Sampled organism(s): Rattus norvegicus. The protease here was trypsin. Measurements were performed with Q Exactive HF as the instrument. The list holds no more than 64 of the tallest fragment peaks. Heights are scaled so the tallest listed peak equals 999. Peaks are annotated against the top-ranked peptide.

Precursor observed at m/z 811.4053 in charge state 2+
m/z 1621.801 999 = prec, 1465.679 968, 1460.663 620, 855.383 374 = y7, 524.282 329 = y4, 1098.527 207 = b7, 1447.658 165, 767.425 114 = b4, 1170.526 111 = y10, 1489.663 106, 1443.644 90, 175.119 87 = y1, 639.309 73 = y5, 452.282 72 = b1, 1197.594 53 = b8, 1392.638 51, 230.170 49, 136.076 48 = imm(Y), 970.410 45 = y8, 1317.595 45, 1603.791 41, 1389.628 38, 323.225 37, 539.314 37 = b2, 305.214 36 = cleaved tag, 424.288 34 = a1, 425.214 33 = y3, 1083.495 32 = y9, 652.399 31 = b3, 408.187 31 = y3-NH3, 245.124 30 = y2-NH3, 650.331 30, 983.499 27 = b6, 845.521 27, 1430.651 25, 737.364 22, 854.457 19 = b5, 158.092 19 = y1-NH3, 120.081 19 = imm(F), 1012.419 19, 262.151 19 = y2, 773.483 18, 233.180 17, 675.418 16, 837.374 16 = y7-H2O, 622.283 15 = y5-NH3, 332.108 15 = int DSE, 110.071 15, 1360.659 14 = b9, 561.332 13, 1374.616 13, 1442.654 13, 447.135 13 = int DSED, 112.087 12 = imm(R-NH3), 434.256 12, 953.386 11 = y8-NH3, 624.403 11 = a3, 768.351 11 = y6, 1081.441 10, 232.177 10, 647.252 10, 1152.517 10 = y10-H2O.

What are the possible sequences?
* [TMTpro]-FSLDSEDVYSR: 0.99

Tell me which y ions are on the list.
y1, y2, y3, y4, y5, y6, y7, y8, y9 and y10.

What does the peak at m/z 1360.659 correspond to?
m/z: 1360.659 | Ion: b9 | Description: the first 9 residues (FSLDSEDVY), charge 1+

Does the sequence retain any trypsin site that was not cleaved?
The peptide contains none.

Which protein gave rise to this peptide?
SH3 and multiple ankyrin repeat domains protein 2 (Shank2, Q9QX74), residues 585 to 595 (shared; other genes: 1).